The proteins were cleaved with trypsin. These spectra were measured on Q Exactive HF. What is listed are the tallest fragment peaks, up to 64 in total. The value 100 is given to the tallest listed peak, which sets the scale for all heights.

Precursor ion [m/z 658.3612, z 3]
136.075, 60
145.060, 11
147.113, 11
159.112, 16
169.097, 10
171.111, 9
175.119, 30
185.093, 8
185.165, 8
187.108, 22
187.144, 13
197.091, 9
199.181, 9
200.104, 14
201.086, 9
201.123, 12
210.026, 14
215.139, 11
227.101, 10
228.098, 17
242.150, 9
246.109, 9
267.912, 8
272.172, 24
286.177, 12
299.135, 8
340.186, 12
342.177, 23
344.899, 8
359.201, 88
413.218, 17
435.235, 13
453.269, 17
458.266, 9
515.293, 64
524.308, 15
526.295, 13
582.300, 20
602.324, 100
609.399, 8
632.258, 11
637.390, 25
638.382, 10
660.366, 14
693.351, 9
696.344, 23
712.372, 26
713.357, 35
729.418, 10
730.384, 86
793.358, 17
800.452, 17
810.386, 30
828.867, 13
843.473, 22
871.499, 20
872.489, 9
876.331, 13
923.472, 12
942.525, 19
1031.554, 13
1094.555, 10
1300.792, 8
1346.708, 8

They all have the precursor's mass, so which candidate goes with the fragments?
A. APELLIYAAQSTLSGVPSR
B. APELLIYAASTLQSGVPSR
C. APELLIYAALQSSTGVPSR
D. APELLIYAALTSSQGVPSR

B (APELLIYAASTLQSGVPSR). Matched fragment ions of the b and y series: 12 for A, 14 for B, 11 for C and 12 for D.

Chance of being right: 99%
Peak labels:
mz,ion
602.324,y6
359.201,y3
730.384,y7
515.293,y5
136.075,immonium Y
713.357,y7-NH3
175.119,y1
712.372,y7-H2O
637.390,b6
342.177,y3-NH3
843.473,y8
871.499,b8
942.525,b9
800.452,b7
453.269,int(PELL)
524.308,b5
187.144,int(TL-CO)
1031.554,y10
340.186,int(PEL)
215.139,int(TL)
145.060,int(SG)
227.101,int(PE)
169.097,b2
729.418,int(PELLIY)
458.266,y4
242.150,int(LQ)
609.399,a6
185.093,int(PS)